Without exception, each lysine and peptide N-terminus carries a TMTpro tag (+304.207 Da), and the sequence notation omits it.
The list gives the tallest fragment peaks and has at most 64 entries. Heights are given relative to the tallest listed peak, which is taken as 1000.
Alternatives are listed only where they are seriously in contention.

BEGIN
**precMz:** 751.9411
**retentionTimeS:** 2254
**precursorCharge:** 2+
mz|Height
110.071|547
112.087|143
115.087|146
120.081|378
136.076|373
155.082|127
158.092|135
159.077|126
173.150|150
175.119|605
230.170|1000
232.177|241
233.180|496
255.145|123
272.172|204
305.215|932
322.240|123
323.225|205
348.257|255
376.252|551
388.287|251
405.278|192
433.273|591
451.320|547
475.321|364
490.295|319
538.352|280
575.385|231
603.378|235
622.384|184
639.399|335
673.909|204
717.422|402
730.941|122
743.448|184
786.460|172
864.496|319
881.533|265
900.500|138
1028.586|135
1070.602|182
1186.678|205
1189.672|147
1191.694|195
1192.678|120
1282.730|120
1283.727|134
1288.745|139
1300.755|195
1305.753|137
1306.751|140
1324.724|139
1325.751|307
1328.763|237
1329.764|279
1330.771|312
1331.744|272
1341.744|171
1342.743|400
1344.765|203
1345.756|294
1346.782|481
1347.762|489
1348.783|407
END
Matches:
  QGLNFTSK [0.99]
PTMs: only the fixed ones | Elemental formula: C55[13C]14H113N13[15N]4O19 | Share of listed intensity explained: 26% | Bond coverage: 7 of 7 | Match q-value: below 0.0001 | Source protein: RNA-binding protein 34 (RBM34, P42696) | Location: 385-392 | Residues whose order the peaks leave open: none
Assigned peaks: [(120.081, "imm. F"), (305.215, "whole tag"), (405.278, "a1"), (433.273, "b1"), (451.320, "y1"), (490.295, "b2"), (538.352, "y2"), (575.385, "a3"), (603.378, "b3"), (639.399, "y3"), (717.422, "b4"), (864.496, "b5")]

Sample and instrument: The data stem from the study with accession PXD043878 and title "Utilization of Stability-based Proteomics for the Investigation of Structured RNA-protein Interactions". The sample originates from Homo sapiens. The sample: strain: LNCaP; material: nuclear lysate. Proteins were subjected to digestion with trypsin. Mass spectrometer: Orbitrap Exploris 480. Fragmentation method: HCD.